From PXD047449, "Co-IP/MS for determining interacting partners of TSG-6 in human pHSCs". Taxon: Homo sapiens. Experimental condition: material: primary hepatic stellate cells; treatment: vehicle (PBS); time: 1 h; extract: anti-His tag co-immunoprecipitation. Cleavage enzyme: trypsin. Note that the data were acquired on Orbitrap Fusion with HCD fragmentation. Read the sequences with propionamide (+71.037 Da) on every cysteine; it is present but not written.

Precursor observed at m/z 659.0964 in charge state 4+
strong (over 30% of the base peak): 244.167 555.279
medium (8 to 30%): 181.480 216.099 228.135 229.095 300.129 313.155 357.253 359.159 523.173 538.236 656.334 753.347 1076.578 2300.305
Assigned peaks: y2 at 244.167, y3 at 357.253, b3 at 359.159, b5 at 555.279, b6 at 656.334, y4-NH3 2+ at 228.135, b7-NH3 at 753.347, internal TN at 216.099, internal NN at 229.095
What it could be:
#1 KDDPVTNLNNAFEVAEKYLDIPK 0.90
Modified residues: none; Elemental formula: C118H185N29O39; Explained intensity: 68%; Cleavages seen: 5 of 22; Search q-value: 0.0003; From protein: Alpha-actinin-4 (ACTN4, O43707); Observed mass: 2632.356 Da; Order taken from the database: K1-D3, P4-V5, N7-D20, P22-K23